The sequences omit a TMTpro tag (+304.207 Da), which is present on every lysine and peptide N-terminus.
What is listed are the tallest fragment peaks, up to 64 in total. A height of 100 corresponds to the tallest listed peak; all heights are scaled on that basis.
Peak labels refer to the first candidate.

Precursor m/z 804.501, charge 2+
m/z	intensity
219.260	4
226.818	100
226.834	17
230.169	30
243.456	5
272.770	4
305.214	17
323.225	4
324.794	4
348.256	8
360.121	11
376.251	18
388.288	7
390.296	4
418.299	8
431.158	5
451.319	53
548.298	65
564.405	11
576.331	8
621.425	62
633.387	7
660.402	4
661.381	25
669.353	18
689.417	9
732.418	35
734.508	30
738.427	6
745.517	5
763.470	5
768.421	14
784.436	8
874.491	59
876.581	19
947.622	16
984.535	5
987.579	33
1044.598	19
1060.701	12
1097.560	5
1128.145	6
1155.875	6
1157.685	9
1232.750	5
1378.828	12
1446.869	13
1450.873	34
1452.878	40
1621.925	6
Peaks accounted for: y1 +K at 451.32 | y2 +L at 564.41 | y3 +G at 621.43 | y4 +I at 734.51 | y6 +AA at 876.58 | y7 +A at 947.62 | y8 +I at 1060.70 | y10 +GD at 1232.75 | b1 +A at 376.25 | b3 +GD at 548.30 | b4 +I at 661.38 | b5 +A at 732.42 | b7 +AA at 874.49 | b8 +I at 987.58 | b9 +G at 1044.60 | b10 +L at 1157.69 | a1 at 348.26 | a4 at 633.39 | whole tag at 305.21
Potential peptides:
1. AGDIAAAIGLK - very strong
Mods: only the fixed ones | Monoisotopic mass: 1606.9903 Da | Cleavages seen: 8 of 10 | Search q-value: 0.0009 | Observed mass: 1606.987 Da

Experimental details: Protease for the digest: trypsin. The peptides were measured on Orbitrap Fusion Lumos.